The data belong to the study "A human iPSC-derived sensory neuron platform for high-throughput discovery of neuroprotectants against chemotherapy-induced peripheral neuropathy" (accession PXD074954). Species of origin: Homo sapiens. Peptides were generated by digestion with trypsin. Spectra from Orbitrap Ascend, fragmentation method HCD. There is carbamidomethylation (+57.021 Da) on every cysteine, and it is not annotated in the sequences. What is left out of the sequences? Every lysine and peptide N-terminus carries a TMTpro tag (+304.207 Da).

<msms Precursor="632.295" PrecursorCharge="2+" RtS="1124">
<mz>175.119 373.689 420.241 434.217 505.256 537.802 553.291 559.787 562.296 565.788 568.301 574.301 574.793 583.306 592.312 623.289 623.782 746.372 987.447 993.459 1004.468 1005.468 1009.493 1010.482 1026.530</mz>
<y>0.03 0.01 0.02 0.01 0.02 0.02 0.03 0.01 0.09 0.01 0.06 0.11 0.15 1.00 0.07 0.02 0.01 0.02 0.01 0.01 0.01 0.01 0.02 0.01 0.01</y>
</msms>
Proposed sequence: DRS[+79.9663]SCVR
ID confidence: 50%
Next best: DRSS[+79.9663]CVR, probability 45%
The peaks do not settle the modification site.
From protein: NK-tumor recognition protein (NKTR, P30414); Residues: 790-796; Taxon: Homo sapiens
Labelled peaks under the best match:
mz,ion
175.119,y1
373.689,y6-H3PO4^2
420.241,b1
434.217,y3
583.306,precursor-H3PO4^2
623.289,precursor-H2O^2
623.782,precursor-NH3^2
746.372,y6-H3PO4